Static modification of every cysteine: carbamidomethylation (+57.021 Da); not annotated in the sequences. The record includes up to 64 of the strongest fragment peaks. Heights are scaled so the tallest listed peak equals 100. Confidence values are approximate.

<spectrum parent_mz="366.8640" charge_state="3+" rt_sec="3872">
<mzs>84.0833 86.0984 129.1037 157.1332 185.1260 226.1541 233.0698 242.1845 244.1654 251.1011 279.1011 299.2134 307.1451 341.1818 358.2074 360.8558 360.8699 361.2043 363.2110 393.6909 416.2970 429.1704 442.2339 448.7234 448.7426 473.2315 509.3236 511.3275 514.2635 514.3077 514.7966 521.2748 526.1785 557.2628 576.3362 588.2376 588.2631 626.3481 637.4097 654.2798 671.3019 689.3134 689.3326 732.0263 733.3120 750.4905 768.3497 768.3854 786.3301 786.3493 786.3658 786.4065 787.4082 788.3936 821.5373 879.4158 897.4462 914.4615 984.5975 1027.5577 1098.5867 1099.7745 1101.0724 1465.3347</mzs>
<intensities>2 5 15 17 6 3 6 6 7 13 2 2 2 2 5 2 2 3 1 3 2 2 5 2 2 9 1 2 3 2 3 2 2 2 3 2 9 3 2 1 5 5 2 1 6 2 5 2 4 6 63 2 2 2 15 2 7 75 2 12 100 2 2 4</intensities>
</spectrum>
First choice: AIKPTDDNPK, confident
Modified residues: none
Molecular formula: C47H79N13O17
Mass error: -1.4 ppm
Bond coverage: 8 of 9
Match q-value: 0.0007
Protein match: Large ribosomal subunit protein uL24 (rplX, P56049)
Precursor neutral mass: 1097.570 Da
Residues whose order the peaks leave open: P9-K10
Assignments:
y2 +PK: 244.1654
y3 +N: 358.2074
y4 +D: 473.2315
y5 +D: 588.2631
y6 +T: 689.3134
y7 +P: 786.3658
y7 2+: 393.6909
y8 +K: 914.4615
y9 +I: 1027.5577
b2 +AI: 185.1260
b5 +KPT: 511.3275
b6 +D: 626.3481
y1-H2O: 129.1037
y2-H2O: 226.1541
y3-NH3: 341.1818
y6-H2O: 671.3019
y7-H2O: 768.3497
y8-NH3: 897.4462
y8-H2O 2+: 448.7234
a2: 157.1332
p-H2O 3+: 360.8558
p: 1098.5867
internal-IK: 242.1845
internal-KPTD: 442.2339
L/I immonium: 86.0984

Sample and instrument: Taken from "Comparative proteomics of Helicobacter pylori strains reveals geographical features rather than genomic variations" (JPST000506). The sample: organism: Helicobacter pylori. The protein sample was treated with trypsin for digestion.